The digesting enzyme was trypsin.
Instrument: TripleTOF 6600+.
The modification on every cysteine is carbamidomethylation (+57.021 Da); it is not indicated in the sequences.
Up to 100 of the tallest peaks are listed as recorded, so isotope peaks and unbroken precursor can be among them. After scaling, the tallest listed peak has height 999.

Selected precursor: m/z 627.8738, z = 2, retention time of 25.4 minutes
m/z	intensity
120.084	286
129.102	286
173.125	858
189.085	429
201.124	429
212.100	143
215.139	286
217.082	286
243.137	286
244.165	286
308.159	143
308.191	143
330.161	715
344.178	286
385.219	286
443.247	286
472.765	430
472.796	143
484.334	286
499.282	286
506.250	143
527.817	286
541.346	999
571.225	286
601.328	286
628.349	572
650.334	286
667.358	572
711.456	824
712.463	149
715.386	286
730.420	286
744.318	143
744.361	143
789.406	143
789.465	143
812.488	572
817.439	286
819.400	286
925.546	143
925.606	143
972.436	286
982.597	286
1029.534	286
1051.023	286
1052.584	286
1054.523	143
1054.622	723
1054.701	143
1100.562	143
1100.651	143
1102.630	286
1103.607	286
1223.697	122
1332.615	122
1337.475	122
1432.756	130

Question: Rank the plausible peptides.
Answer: TVEITGLGPIVR [99%]

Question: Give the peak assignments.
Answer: {"541.346": "y5", "173.125": "a2", "711.456": "y7", "1054.622": "y10", "330.161": "b3", "812.488": "y8", "201.124": "b2", "443.247": "b4", "484.334": "y4", "527.817": "y10++", "601.328": "b6", "712.463": "y7 isotope"}

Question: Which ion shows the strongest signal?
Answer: Assignment for m/z 541.346: y5, i.e. the last 5 residues (GPIVR), charge 1+.

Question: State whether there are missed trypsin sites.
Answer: It has none.

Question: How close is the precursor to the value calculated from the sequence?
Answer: Taking 627.8744 as the calculated m/z, the error equals -1.0 ppm.